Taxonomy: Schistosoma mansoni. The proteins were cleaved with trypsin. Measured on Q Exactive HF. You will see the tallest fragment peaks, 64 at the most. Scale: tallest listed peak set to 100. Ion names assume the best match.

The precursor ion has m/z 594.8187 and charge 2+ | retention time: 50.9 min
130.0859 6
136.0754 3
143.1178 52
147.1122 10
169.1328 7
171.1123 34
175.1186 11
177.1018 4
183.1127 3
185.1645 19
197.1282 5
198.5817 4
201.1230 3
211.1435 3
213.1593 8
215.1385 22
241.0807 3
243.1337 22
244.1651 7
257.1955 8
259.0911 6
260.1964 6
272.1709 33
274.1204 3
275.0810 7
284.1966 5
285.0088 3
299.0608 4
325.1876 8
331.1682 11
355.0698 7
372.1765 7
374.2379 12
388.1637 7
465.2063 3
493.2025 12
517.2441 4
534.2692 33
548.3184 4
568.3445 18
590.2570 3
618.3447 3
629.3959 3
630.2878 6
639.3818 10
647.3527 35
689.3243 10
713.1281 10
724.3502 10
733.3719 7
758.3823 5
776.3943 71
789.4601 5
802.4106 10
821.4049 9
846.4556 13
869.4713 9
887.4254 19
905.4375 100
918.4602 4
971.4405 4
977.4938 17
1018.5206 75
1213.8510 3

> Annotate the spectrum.
y7 (905.4375) | y8 (1018.5206) | y6 (776.3943) | a2 (143.1178) | y5 (647.3527) | b2 (171.1123) | y4 (534.2692) | int(IE-28) (215.1385) | int(IE) (243.1337) | y7-18 (887.4254) | int(VI-28) (185.1645) | y3 (374.2379) | y1 (147.1122) | int(VI) (213.1593) | int(IEE) (372.1765) | int(C[Carbamidomethyl]N) (275.0810) | int(LC[Carbamidomethyl]N) (388.1637) | y2 (260.1964) | y1-17 (130.0859) | int(EE) (259.0911) | b3 (284.1966) | y6-18 (758.3823) | y4-17 (517.2441) | int(LC[Carbamidomethyl]) (274.1204) | int(EE-18) (241.0807)

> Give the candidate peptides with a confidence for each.
AVIEELC[Carbamidomethyl]NLK (confidence 0.99)

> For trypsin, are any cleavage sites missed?
None were missed.

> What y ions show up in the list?
y1, y2, y3, y4, y5, y6, y7 and y8.

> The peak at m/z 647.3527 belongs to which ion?
The peak at m/z 647.3527 is assigned to y5, which represents the last 5 residues (LCNLK), charge 1+.